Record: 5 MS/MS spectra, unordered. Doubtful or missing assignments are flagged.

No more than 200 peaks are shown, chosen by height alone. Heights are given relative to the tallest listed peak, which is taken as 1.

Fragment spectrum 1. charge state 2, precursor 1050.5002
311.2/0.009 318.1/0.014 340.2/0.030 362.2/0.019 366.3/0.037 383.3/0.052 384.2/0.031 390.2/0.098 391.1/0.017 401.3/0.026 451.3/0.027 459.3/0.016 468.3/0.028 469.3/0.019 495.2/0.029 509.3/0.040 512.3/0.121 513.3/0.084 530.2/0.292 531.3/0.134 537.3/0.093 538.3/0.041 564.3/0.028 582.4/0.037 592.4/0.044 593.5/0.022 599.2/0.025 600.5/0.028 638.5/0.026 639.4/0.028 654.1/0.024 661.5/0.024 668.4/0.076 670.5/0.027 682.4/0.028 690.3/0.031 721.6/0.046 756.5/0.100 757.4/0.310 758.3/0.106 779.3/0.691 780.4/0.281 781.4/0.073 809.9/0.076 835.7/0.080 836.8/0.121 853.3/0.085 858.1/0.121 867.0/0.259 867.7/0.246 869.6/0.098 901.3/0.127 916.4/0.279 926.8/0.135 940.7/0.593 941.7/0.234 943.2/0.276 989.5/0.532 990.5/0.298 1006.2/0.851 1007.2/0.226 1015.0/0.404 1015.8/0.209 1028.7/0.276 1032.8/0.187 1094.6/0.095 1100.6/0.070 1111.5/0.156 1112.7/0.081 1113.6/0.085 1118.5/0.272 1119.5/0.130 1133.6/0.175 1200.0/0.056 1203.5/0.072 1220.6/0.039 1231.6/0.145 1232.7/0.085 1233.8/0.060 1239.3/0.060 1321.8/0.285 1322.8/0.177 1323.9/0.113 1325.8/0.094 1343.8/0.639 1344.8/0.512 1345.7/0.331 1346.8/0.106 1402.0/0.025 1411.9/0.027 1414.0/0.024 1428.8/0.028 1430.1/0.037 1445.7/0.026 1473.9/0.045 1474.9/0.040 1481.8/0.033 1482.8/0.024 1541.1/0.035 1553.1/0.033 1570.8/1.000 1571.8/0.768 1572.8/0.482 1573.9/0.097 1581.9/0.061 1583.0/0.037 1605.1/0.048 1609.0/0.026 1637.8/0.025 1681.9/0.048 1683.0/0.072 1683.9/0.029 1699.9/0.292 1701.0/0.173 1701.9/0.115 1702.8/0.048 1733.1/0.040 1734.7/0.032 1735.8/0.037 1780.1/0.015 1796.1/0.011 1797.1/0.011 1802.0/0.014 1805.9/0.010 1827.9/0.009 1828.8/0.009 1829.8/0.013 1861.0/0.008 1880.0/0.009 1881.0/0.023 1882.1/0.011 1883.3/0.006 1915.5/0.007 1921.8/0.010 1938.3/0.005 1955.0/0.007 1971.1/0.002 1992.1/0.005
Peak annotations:
mz,ion
682.4,y5
779.3,y6 +P
989.5,y8 +PI
1118.5,y9 +E
1231.6,y10 +L
1344.8,y11 +L
1473.9,y12 +E
1570.8,y13 +P
1699.9,y14 +E
943.2,y16++ +GK
401.3,b4
530.2,b5 +E
756.5,b7 +PE
869.6,b8 +L
1111.5,b10 +LE
1321.8,b12 +PI
1581.9,b14 +PY
1733.1,b15 +E[Cation:Na]
867.0,b15++
1880.0,b16 +F
940.7,b16++
1006.2,b17++ +M
1100.6,y9-H2O
1681.9,y14-H2O
383.3,b4-H2O
512.3,b5-H2O
1094.6,b10-NH3
531.3,b5 iso1
780.4,y6 iso1
990.5,y8 iso1
1112.7,b10 iso1
1119.5,y9 iso1
1232.7,y10 iso1
1322.8,b12 iso1
1345.7,y11 iso1
1474.9,y12 iso1
1571.8,y13 iso1
1583.0,b14 iso1
1701.0,y14 iso1
What it could be:
#1 TNGKEPELLEPIPYEFMA and a sodium ion in place of a proton (+21.982 Da), position not fixed by the fragments [0.90]

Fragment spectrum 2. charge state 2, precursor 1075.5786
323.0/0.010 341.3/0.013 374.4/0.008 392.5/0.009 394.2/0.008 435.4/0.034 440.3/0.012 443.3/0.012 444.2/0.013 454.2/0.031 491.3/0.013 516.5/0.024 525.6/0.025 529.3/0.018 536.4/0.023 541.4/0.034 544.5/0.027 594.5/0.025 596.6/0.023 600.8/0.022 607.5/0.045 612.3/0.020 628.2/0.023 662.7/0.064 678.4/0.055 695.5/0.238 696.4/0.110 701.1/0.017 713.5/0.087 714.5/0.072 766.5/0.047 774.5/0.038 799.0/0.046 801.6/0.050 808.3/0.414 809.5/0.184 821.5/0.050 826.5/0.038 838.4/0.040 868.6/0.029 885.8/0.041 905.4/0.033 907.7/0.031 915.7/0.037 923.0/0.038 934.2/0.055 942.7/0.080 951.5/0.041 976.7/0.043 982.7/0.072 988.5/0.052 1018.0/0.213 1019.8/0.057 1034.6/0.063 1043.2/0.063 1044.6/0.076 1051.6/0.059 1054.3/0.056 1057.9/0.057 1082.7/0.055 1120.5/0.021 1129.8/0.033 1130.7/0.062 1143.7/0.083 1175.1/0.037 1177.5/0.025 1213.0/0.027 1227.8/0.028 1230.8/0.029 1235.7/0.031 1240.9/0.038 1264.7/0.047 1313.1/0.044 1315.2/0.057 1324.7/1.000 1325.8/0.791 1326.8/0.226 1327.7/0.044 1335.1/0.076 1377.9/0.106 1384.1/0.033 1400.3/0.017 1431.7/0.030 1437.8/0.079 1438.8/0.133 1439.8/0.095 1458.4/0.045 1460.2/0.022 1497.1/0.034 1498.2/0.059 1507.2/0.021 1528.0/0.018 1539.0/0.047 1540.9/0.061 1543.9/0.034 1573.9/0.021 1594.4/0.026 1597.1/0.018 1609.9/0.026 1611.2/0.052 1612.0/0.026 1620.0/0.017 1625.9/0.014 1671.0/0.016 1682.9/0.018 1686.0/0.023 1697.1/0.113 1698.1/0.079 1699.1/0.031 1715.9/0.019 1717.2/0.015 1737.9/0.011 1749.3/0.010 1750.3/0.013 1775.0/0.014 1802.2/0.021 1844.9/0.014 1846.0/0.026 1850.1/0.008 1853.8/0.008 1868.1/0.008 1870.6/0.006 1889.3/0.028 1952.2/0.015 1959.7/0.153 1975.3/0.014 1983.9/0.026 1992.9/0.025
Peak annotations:
mz,ion
435.4,y3 +FLR
536.4,y4 +T
607.5,y5 +A
821.5,y7 +DV
1227.8,y10 +NYE
1324.7,y11 +P
1437.8,y12 +L
1539.0,y13 +T
1609.9,y14 +A
1697.1,y15 +S
541.4,b5
612.3,b6 +A
713.5,b7 +T
826.5,b8 +L
1543.9,b14
1715.9,b16 +AT
594.5,b6-H2O
695.5,b7-H2O
808.3,b8-H2O
1846.0,b17-NH3
696.4,b7-H2O iso1
1325.8,y11 iso1
1698.1,y15 iso1
What it could be:
#1 [Carbamidomethyl]-LIGLSATLPNYEDVATFLR [0.70]

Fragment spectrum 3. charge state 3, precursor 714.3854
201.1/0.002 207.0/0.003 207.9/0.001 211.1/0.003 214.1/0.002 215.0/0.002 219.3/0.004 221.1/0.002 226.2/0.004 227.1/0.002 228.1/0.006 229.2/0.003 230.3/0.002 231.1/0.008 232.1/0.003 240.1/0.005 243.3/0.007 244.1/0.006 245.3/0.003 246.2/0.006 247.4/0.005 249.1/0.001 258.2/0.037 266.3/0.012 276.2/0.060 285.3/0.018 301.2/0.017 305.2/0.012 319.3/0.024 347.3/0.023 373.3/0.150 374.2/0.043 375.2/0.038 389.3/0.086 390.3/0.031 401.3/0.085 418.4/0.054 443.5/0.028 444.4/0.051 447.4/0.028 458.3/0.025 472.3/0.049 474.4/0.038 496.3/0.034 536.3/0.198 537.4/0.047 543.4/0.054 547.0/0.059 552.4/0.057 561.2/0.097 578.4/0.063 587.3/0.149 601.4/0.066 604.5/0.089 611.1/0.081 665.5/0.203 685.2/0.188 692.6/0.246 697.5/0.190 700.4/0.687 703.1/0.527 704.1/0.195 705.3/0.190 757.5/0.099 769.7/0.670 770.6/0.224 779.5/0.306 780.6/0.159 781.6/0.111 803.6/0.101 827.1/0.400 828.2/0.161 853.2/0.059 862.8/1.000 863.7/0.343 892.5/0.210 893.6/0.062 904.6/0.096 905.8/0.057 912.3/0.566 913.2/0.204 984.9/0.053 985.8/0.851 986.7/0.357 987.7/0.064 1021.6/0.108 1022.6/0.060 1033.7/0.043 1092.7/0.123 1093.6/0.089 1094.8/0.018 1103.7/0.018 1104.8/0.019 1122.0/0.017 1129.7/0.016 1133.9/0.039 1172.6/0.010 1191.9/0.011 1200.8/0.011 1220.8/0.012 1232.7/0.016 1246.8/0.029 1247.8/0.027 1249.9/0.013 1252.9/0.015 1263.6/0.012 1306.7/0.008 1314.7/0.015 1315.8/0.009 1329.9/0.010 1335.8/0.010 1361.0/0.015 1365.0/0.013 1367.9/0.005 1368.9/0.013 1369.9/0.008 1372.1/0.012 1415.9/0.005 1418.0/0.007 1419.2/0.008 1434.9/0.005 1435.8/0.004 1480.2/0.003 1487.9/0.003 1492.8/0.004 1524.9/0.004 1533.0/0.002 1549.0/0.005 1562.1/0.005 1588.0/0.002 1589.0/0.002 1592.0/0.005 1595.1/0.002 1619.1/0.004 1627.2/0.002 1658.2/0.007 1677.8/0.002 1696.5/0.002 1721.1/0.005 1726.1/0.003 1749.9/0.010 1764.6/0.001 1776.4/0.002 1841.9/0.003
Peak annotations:
mz,ion
276.2,y2 +TR
389.3,y3 +L
536.3,y4 +F
665.5,y5 +E
779.5,y6 +N
892.5,y7 +L
1021.6,y8 +E
1092.7,y9 +A
547.0,y9++
611.1,y10++ +K
769.7,y13++ +GIF
827.1,y14++ +D
862.8,y15++ +A
912.3,y16++ +V
985.8,y17++ +F
319.3,b2 +[Carbamyl]-KF
418.4,b3 +V
604.5,b5 +AD
561.2,b10++
803.6,b14++
258.2,y2-H2O
401.3,b3-NH3
472.3,b4-NH3
587.3,b5-NH3
757.5,b7-NH3
904.6,b8-NH3
537.4,y4 iso1
780.6,y6 iso1
905.8,b8-NH3 iso1
1022.6,y8 iso1
1093.6,y9 iso1
What it could be:
#1 [Carbamyl]-KFVADGIFKAELNEFLTR [0.80]
#2 K[Carbamyl]FVADGIFKAELNEFLTR [0.10]
Positional isomers that this scan does not fully resolve.

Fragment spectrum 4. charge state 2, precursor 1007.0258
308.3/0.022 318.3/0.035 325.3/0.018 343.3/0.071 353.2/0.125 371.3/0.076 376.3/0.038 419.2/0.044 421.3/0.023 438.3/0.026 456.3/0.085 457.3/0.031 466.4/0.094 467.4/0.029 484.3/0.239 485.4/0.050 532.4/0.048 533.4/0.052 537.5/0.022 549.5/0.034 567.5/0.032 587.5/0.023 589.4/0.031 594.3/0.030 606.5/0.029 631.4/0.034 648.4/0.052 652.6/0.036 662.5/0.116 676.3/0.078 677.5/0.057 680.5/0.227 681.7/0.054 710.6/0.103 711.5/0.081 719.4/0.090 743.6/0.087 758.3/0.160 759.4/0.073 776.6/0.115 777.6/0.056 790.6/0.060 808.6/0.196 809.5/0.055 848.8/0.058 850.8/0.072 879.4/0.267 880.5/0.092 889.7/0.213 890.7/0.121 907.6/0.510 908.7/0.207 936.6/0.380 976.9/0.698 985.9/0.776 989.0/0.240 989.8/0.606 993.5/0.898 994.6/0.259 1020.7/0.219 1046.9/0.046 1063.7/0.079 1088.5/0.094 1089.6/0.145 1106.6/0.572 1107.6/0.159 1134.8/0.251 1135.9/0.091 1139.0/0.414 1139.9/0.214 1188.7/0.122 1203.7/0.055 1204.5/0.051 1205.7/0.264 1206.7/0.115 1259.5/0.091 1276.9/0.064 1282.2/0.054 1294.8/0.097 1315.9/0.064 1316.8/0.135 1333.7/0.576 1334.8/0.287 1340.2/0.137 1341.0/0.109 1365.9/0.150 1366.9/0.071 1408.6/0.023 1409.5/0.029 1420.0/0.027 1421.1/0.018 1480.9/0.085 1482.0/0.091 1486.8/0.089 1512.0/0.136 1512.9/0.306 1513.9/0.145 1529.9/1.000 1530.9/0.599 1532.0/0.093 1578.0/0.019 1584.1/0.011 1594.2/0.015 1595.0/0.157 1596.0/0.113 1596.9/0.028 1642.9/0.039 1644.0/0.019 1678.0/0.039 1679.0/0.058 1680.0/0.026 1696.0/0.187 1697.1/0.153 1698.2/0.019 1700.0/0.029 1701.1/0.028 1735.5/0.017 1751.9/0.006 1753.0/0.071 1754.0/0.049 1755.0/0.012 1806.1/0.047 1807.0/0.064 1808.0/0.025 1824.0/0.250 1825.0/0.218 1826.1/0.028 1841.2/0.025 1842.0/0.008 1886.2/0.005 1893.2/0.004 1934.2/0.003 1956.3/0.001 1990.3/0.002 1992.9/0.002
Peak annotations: none
What it could be: not identified

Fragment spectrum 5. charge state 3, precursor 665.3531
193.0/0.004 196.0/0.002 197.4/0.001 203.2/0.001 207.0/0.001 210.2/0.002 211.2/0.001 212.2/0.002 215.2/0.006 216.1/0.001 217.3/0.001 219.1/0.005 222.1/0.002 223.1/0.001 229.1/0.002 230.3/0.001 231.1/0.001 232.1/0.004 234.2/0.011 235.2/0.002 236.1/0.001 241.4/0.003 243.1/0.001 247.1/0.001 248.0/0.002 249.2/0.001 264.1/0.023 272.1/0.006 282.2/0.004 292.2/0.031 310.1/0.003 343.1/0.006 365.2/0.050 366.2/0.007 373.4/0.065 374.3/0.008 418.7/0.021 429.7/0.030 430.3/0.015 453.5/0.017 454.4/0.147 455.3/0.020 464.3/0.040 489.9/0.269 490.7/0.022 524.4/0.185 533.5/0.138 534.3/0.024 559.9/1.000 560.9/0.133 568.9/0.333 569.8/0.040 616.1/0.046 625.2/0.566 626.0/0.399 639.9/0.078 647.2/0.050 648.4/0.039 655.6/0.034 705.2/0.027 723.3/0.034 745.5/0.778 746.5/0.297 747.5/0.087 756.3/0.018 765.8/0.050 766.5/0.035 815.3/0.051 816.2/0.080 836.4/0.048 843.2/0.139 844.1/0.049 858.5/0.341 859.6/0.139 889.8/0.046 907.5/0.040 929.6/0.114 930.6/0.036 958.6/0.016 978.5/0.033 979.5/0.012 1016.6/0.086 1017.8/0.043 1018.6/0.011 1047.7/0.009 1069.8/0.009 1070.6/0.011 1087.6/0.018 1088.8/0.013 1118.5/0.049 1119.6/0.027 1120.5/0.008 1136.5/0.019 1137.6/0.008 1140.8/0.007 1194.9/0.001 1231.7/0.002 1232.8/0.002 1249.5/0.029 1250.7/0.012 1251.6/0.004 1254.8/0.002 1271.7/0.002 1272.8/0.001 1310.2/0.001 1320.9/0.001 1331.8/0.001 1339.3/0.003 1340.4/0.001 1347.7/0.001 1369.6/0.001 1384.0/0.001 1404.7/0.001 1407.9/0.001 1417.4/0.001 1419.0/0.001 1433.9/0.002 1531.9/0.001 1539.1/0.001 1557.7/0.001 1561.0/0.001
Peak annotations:
mz,ion
365.2,y3 +MSK
464.3,y4 +V
745.5,y7 +PAL
373.4,y7++
858.5,y8 +L
429.7,y8++
929.6,y9 +A
1016.6,y10 +S
292.2,b2 +[Carbamidomethyl]-YA
723.3,b6
836.4,b7 +L
907.5,b8 +A
454.4,b8++
978.5,b9 +A
489.9,b9++
533.5,b10++ +S
568.9,b11++ +A
1249.5,b12 +L
625.2,b12++
765.8,b15++ +PAL
843.2,y17-H2O++
524.4,b10-H2O++
559.9,b11-H2O++
264.1,a2
366.2,y3 iso1
746.5,y7 iso1
859.6,y8 iso1
930.6,y9 iso1
979.5,b9 iso1
1017.8,y10 iso1
1250.7,b12 iso1
What it could be:
#1 [Carbamidomethyl]-YAIC[Carbamidomethyl]SALAASALPALVMSK [0.65]

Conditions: Species listed for the study: Homo sapiens and Mus musculus. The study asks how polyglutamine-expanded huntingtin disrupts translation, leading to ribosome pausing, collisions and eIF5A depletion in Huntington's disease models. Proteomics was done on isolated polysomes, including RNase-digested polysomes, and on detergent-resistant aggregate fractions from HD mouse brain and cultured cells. Enzymatic digestion was performed using trypsin. Fragments were measured at unit resolution, so match them within 0.5 m/z.